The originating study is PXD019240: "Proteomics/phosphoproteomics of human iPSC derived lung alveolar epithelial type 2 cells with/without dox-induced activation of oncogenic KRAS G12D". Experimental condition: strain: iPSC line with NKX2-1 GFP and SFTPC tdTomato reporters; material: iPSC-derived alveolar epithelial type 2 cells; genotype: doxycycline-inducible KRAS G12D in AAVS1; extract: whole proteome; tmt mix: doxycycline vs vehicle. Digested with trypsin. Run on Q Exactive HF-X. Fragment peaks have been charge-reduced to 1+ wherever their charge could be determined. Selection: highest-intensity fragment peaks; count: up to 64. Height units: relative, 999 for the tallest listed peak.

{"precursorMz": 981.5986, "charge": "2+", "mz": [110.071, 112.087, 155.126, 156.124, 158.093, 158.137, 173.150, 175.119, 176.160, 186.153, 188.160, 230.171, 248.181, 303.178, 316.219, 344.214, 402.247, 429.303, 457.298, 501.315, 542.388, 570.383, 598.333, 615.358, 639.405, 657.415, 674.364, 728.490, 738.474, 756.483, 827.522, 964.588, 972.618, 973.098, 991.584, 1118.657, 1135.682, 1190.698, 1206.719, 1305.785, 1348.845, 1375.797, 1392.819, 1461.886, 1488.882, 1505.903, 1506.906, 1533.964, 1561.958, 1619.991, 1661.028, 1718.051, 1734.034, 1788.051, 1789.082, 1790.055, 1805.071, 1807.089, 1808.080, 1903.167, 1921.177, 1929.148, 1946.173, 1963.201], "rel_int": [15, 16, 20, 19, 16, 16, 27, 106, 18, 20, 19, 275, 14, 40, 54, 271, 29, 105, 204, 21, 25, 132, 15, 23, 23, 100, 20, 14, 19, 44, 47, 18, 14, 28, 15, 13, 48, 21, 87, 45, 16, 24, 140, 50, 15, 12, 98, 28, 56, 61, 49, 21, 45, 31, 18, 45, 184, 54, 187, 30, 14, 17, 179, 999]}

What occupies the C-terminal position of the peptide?
Arginine, R.

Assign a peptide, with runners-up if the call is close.
(tmt)-NLLSVAYK(tmt)NVVGAR, confident, 99%

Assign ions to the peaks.
230.171 (whole tag), 344.214 (b1), 457.298 (b2), 1392.819 (y11), 570.383 (b3), 175.119 (y1), 429.303 (a2), 657.415 (b4), 1206.719 (y9), 316.219 (a1), 1461.886 (b9), 1135.682 (y8), 827.522 (b6), 1305.785 (y10), 756.483 (b5), 303.178 (y3), 402.247 (y4), 542.388 (a3), 1375.797 (y11-NH3), 639.405 (b4-H2O), 615.358 (y6), 501.315 (y5), 738.474 (b5-H2O), 112.087 (R-NH3 immonium), 158.093 (y1-NH3), 1488.882 (y12-NH3), 598.333 (y6-NH3), 972.618 (y7), 728.490 (a5), 1118.657 (y8-NH3), 1505.903 (y12)

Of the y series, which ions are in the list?
y1, y3, y4, y5, y6, y7, y8, y9, y10, y11 and y12.

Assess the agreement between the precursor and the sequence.
Compared with the calculated m/z (981.5987), the error amounts to -0.1 ppm.

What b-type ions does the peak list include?
b1, b2, b3, b4, b5, b6 and b9.